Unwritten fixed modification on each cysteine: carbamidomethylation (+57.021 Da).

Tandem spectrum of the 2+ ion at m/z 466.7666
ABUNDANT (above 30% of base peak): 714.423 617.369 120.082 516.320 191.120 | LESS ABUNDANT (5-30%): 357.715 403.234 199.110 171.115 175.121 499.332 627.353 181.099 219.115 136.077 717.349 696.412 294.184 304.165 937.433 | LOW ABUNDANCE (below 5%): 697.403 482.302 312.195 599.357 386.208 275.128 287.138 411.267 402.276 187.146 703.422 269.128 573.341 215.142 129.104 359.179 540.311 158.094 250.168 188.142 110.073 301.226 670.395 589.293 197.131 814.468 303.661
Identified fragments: 175.12: y1 +R | 304.17: y2 +E | 403.23: y3 +V | 516.32: y4 +I | 617.37: y5 +T | 714.42: y6 +P | 357.72: y6++ | 219.12: b2 +AF | 158.09: y1-NH3 | 287.14: y2-NH3 | 386.21: y3-NH3 | 599.36: y5-H2O | 696.41: y6-H2O | 697.40: y6-NH3 | 191.12: a2 | 171.12: PT-CO internal | 181.10: PT-H2O internal | 187.15: TI-CO internal | 197.13: TI-H2O internal | 199.11: PT internal | 215.14: TI internal | 294.18: PTI-H2O internal | 312.20: PTI internal | 411.27: PTIV internal | 540.31: PTIVE internal | 120.08: immonium F
Peptide candidates:
* AFPTIVER	almost certain, 99%
Chemical formula: C43H69N11O12 | Monoisotopic mass: 931.5127 Da | Share of listed intensity explained: 87% | From protein: Protein disulfide-isomerase A6 (PDIA6, Q15084) | Precursor neutral mass: 931.519 Da

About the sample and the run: Species sampled: Homo sapiens. Method used for fragmentation: HCD.